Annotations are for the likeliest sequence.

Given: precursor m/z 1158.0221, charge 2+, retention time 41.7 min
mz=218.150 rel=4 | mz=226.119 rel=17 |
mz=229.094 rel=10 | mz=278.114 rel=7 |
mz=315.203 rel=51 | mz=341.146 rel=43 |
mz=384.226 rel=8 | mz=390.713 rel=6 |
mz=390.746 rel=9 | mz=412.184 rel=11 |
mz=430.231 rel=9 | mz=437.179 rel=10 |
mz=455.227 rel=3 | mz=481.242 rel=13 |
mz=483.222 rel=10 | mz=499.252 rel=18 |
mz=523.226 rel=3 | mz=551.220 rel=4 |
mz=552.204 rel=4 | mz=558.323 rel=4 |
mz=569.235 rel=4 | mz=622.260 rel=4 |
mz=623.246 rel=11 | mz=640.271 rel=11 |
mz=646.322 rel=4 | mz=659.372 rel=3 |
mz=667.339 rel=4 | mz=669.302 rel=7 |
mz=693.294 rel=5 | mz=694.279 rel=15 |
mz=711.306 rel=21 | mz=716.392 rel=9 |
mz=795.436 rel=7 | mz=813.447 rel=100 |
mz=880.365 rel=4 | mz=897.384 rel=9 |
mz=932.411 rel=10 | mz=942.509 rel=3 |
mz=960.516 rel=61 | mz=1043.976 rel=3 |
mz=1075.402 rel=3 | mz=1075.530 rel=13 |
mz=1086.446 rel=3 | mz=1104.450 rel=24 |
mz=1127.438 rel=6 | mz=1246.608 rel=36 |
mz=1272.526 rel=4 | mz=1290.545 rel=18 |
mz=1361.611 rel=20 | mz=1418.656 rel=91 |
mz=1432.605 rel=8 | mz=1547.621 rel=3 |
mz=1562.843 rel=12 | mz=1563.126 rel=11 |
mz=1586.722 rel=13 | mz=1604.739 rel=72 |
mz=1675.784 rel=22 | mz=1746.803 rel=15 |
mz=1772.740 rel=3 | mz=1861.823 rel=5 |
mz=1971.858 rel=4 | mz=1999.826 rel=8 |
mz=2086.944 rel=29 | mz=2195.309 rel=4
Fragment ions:
218.150 y2 +AK
315.203 y3 +P
430.231 y4 +D
558.323 y5 +K
659.372 y6 +T
716.392 y7 +G
813.447 y8 +P
960.516 y9 +F
1075.530 y10 +D
1246.608 y12 +GN
1418.656 y14 +GD
1604.739 y15 +W
1675.784 y16 +A
1746.803 y17 +A
1861.823 y18 +D
2086.944 y20 +PQ
1043.976 y20++
229.094 b3 +GGN
569.235 b6 +PQD
640.271 b7 +A
711.306 b8 +A
897.384 b9 +W
795.436 y8-H2O
942.509 y9-H2O
1586.722 y15-H2O
437.179 b5-NH3
551.220 b6-H2O
552.204 b6-NH3
622.260 b7-H2O
623.246 b7-NH3
693.294 b8-H2O
694.279 b8-NH3
880.365 b9-NH3
226.119 internal-PQ
341.146 internal-PQD
384.226 internal-PGTK
412.184 internal-PQDA
483.222 internal-PQDAA
499.252 internal-PGTKD
669.302 internal-PQDAAW
Suggested sequence: GGNPQDAAWGDGNDFPGTKDPAK
ID confidence: almost certain, 99%
Close rivals: none
PTMs: none; Mass error: +2.0 ppm; Matched intensity: 80%; Backbone bonds with an ion: 16 of 22; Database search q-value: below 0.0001; Source protein: Sulfatase-modifying factor enzyme-like domain-containing protein (TPHV1_80003, A0A0B7H1Y9); Residues: 214-236

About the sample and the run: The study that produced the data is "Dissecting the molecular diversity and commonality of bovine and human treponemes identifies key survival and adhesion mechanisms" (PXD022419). The protease here was trypsin. Measurements were performed with Q Exactive as the instrument.